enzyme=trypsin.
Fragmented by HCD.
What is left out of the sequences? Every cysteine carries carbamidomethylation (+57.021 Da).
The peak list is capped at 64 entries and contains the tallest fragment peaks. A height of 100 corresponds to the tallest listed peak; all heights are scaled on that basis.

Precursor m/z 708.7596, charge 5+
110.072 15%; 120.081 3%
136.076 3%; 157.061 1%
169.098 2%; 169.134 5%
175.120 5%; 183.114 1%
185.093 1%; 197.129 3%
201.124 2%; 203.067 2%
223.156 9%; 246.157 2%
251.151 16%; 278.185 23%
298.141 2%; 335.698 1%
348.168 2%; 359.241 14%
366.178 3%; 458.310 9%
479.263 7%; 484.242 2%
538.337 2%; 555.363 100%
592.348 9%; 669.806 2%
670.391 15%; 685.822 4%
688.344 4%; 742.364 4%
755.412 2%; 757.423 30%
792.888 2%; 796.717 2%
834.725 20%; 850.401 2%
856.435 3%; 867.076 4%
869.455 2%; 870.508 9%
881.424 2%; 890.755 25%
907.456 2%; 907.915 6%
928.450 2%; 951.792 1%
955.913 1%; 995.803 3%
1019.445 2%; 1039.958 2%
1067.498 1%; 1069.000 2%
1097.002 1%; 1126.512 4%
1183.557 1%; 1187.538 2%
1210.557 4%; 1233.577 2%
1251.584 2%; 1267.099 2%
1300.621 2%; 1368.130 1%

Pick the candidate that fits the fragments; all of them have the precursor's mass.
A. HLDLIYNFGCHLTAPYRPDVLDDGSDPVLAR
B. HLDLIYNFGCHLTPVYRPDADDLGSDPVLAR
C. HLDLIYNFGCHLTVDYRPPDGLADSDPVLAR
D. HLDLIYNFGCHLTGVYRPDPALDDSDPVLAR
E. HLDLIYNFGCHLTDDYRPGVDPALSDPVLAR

Answer: E (HLDLIYNFGCHLTDDYRPGVDPALSDPVLAR). b and y ions matched: 21 for A, 21 for B, 21 for C, 21 for D and 29 for E.

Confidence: near certain
Peak identities: 110.072: Imm-H, 120.081: Imm-F, 136.076: Imm-Y, 169.098: int(PA), 169.134: int(PV-CO), 175.120: y(1), 183.114: int(LS-H2O), 197.129: int(PV), 201.124: int(LS), 203.067: int(SD), 223.156: a(2), 246.157: y(2), 251.151: b(2), 278.185: y(5)++, 335.698: y(6)++, 348.168: b(3)-H2O, 359.241: y(3), 366.178: b(3), 458.310: y(4), 479.263: b(4), 484.242: int(PALSD), 538.337: y(5)-NH3, 555.363: y(5), 592.348: b(5), 670.391: y(6), 685.822: b(11)++, 742.364: b(12)++, 755.412: b(6), 757.423: y(7), 792.888: b(13)++, 834.725: b(21)+++, 850.401: b(14)++, 867.076: b(22)+++, 869.455: b(7), 870.508: y(8), 890.755: b(23)+++, 907.915: b(15)++, 928.450: b(24)+++, 995.803: b(26)+++, 1067.498: b(17)++, 1233.577: b(10), 1251.584: b(21)++